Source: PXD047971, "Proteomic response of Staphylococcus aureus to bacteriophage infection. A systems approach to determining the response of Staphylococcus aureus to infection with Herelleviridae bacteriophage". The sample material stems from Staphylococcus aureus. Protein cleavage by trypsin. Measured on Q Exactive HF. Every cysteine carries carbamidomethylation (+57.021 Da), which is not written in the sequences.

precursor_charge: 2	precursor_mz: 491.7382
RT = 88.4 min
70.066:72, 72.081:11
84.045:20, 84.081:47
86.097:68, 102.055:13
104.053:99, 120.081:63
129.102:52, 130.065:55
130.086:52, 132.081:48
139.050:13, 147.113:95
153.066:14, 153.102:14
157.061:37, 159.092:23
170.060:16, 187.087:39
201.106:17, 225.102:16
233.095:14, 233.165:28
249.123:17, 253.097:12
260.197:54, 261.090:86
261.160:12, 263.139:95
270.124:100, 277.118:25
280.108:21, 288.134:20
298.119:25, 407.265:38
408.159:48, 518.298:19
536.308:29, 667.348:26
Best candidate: EWMEFLK (prob. 0.99)
PTMs: none
Elemental formula: C47H67N9O12S
Monoisotopic mass: 981.4630 Da
Precursor mass error: -1.2 ppm
Share of listed intensity explained: 63%
Order not fixed by the main ion series: E1-W2
Assigned peaks: 147.113 is y1, 260.197 is y2, 407.265 is y3, 536.308 is y4, 667.348 is y5, 129.102 is y1-18, 130.086 is y1-17, 518.298 is y4-18, 298.119 is b2-18, 102.055 is a1, 288.134 is a2, 233.095 is int. ME-28, 233.165 is int. FL-28, 249.123 is int. EF-28, 261.090 is int. ME, 261.160 is int. FL, 277.118 is int. EF, 408.159 is int. MEF, 84.045 is immonium E-18, 84.081 is immonium K-17, 86.097 is immonium L/I, 104.053 is immonium M, 120.081 is immonium F, 159.092 is immonium W